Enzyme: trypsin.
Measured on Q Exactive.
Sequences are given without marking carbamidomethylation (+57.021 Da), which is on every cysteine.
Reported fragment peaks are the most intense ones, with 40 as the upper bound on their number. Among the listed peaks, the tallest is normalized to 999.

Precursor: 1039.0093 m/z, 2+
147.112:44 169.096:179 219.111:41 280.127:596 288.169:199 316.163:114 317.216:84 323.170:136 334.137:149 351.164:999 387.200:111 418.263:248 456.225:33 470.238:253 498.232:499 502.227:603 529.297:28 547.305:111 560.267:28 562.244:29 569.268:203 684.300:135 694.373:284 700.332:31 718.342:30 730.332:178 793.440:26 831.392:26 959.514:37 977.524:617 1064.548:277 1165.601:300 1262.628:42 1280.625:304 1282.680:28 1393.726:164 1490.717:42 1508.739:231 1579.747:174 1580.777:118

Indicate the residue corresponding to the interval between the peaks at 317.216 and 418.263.
Taking the difference yields 101.047, in agreement with threonine (T), residue mass 101.048.

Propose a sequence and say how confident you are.
[Gln->pyro-Glu]-QAPAFADLDTSPSVFETGIK 0.99

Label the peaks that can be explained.
y1 147.11 | y3 317.22 | y4 418.26 | y5 547.31 | y6 694.37 | y7 793.44 | y9 977.52 | y10 1064.55 | y11 1165.60 | y12 1280.63 | y14 1508.74 | b3 280.13 | b4 351.16 | b5 498.23 | b6 569.27 | b7 684.30 | y5-18 529.30 | y9-18 959.51 | y12-18 1262.63 | y14-18 1490.72 | b4-17 334.14 | a4 323.17 | a5 470.24 | int AP 169.10 | int AF 219.11 | int PAF 316.16 | int APAF 387.20 | int PAFAD 502.23 | int PSVFE 560.27